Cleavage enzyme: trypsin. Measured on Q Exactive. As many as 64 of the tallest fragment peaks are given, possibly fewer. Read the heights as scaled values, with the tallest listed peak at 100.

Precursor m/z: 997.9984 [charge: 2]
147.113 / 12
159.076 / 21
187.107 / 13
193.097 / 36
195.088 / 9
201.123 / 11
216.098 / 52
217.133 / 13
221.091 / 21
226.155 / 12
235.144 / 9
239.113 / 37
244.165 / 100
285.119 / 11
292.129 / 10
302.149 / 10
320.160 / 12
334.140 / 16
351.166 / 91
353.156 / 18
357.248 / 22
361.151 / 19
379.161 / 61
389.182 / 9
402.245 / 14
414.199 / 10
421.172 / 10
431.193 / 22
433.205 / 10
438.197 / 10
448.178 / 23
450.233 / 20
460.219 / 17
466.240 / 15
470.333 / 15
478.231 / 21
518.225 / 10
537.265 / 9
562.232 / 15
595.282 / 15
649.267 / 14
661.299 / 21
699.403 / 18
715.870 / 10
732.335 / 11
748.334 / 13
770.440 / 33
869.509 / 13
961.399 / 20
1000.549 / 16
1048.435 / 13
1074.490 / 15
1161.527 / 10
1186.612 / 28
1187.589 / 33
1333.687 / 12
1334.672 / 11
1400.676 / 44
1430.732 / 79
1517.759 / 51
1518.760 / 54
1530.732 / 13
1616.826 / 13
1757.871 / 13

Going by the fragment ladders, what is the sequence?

With a charge of 2+, the precursor at m/z 997.9984 amounts to 1993.982 Da as a neutral molecule.

y ions: C-terminus first, starting mass water plus a proton (19.018):
y1 147.113: +128.095 = K
y2 244.165: +97.052 = P
y3 357.248: +113.083 = L/I
y4 470.333: +113.085 = L/I
y6 699.403: +229.070 = maybe D + N; order not shown
y7 770.440: +71.037 = A
y8 869.509: +99.069 = V
y9 1000.549: +131.040 = M
y 1186.612: +186.063 = maybe W, or A + D, or E + G; order not shown
y 1333.687: +147.075 = F
y 1430.732: +97.045 = P
y 1517.759: +87.027 = S
y 1616.826: +99.067 = V
Going from the last y ion to the whole peptide (MH+): 378.16 = an unassigned stretch

b series | from N-terminus | start H+ (1.007):
b2 159.076: +158.069 = maybe A + S, or G + T; order not shown
b3 216.098: +57.022 = G
b4 379.161: +163.063 = Y
b5 478.231: +99.070 = V

Putting the steps together: (158.069 Da)GYVSPF(186.063 Da)MVA(229.070 Da)LLPK. This is not a full sequence. Each L may be isoleucine.

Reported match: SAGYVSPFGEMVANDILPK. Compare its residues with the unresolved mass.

SA weighs 158.069, for the gap of 158.069.
GE weighs 186.064, for the gap of 186.063.
ND weighs 229.070, for the gap of 229.070.
The peptide's calculated mass is 1993.982 Da.

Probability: 99%
Peak annotations:
y1 147.11
y2 244.17
y3 357.25
y4 470.33
y6 699.40
y7 770.44
y8 869.51
y9 1000.55
y11 1186.61
y12 1333.69
y13 1430.73
y13++ 715.87
y14 1517.76
y15 1616.83
b2 159.08
b3 216.10
b4 379.16
b5 478.23
y2-H2O 226.16
b4-H2O 361.15
b5-H2O 460.22
a4 351.17
a5 450.23
internal VS 187.11
internal GY-CO 193.10
internal GY 221.09
internal AGY 292.13
internal PFG 302.15
internal GYV 320.16
internal FGE 334.14
internal SPFG 389.18
internal ANDI 414.20
internal PFGE 431.19
internal PFGEM 562.23
internal PFGEMV 661.30
y14 isotope 1518.76